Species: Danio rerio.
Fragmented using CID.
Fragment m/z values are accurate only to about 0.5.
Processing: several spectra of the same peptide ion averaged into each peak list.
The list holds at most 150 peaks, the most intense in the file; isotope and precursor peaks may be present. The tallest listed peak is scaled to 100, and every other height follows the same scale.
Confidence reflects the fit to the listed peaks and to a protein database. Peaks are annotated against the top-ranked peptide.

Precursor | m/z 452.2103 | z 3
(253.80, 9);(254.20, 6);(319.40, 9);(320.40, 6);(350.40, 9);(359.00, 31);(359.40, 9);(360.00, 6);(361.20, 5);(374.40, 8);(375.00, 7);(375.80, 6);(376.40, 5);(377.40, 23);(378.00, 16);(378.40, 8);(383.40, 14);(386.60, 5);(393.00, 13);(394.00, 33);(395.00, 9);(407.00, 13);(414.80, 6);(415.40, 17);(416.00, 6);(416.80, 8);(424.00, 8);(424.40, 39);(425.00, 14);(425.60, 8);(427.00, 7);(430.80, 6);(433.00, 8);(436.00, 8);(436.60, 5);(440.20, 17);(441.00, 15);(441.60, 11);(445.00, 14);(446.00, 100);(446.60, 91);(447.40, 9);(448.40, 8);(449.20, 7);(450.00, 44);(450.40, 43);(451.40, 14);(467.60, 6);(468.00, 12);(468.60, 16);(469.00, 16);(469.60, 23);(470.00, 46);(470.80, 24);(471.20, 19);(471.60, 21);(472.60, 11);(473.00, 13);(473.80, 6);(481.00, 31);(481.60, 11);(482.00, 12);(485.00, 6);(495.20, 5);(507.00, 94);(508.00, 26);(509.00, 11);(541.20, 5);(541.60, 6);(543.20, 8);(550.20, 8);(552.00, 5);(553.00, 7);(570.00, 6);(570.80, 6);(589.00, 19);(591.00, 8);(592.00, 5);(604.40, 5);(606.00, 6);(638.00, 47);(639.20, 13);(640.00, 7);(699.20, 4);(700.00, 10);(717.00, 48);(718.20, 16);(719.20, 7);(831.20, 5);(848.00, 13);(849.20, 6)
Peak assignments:
394.00  y3 +C[Carbamidomethyl]SK
507.00  y4 +L
638.00  y5 +M
319.40  y5²⁺
383.40  y6²⁺ +Q
541.20  y9²⁺ +SID
589.00  b5
717.00  b6 +Q
359.00  b6²⁺
424.40  b7²⁺ +M
481.00  b8²⁺ +L
446.00  precursor-H2O³⁺
395.00  y3 M+1
508.00  y4 M+1
Leading candidate: LC[Carbamidomethyl]SIDQMLC[Carbamidomethyl]SK, 0.98
Theoretical neutral mass: 1353.6091 Da
Matched intensity: 35%